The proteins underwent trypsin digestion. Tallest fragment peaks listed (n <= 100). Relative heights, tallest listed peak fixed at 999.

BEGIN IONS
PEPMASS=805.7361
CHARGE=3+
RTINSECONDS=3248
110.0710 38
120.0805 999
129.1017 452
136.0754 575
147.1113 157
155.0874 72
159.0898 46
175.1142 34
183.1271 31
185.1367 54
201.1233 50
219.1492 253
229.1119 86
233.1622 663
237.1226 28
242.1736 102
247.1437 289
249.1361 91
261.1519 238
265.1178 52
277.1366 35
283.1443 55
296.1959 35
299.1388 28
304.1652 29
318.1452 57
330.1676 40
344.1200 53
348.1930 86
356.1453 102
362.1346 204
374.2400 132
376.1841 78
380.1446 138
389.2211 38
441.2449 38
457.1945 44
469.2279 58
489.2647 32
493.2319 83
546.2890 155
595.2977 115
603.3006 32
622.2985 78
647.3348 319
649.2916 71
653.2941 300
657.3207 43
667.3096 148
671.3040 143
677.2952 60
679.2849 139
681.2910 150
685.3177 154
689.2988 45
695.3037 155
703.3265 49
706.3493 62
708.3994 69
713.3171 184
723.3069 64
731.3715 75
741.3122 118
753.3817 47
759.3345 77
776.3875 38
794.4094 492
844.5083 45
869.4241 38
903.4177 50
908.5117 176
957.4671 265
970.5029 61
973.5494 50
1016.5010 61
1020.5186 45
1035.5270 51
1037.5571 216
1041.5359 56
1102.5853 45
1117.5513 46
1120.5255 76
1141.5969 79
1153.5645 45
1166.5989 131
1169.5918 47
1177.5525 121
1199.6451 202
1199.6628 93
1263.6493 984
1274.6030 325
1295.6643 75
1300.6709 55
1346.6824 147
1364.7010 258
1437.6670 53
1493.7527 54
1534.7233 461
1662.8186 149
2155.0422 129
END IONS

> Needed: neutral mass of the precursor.
(m/z − 1.00728) × 3 = 2414.186 Da.

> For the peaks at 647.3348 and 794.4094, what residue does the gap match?
The residue matching the gap of 147.0746 is phenylalanine (F), residue mass 147.0684.

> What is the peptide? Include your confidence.
- FLDTYLKPYPGYYFTGDGVAK [firm, 99%]

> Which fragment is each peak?
immonium F 120.0805
y1-H2O 129.1017
immonium Y 136.0754
y1 147.1113
y2-NH3 201.1233
a2 233.1622
internal TY-CO 237.1226
internal TY 265.1178
internal YPG 318.1452
internal LDT 330.1676
a3 348.1930
internal DTY-H2O 362.1346
y4 374.2400
b3 376.1841
internal DTY 380.1446
internal KPY 389.2211
b7++ 441.2449
y5 489.2647
internal LDTY 493.2319
y6 546.2890
y7 647.3348
b6 753.3817
y8-H2O 776.3875
y8 794.4094
y9 957.4671
y18++ 1020.5186
y10 1120.5255
b9 1141.5969
y11 1177.5525
y12 1274.6030
b11 1295.6643
y13 1437.6670
y14 1534.7233
y15 1662.8186
y19 2155.0422
Likely also present: VFTPEEISSM(ox)ILTK (2+, m/z 805.91): b2 247.1437, b6 703.3265, y6 708.3994, y8 908.5117, y9 1037.5571, y10 1166.5989, y11 1263.6493, y12 1364.7010